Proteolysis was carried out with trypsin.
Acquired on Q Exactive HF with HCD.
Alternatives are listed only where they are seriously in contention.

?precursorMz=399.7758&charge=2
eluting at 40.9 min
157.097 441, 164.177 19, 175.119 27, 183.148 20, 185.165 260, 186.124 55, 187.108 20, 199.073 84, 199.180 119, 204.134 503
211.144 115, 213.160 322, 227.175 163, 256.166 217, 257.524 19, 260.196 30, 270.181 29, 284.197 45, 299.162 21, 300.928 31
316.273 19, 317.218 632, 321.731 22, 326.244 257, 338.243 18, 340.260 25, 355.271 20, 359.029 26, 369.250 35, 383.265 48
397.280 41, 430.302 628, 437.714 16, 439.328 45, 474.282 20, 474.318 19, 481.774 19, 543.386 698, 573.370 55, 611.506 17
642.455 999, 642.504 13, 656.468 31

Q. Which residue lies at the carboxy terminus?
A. Residue: lysine (K).

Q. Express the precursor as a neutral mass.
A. The expression (m/z − 1.00728) × 2 evaluates to 797.537 Da.

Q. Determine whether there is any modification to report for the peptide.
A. None to report.

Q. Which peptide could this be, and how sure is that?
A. GVVLILGK [strong]

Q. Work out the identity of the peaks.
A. y2 = 204.134, y3 = 317.218, y4 = 430.302, y5 = 543.386, y6 = 642.455, y6(2+) = 321.731, b2 = 157.097, b3 = 256.166, b4 = 369.250, y2-H2O = 186.124, y2-NH3 = 187.108, int(VL-CO) = 185.165, int(LI-CO) = 199.180, int(VL) = 213.160, int(LI) = 227.175, int(ILG) = 284.197, int(VLI) = 326.244, int(LIL) = 340.260, int(LILG) = 397.280, int(VLIL) = 439.328

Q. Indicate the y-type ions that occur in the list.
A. y2, y3, y4, y5 and y6.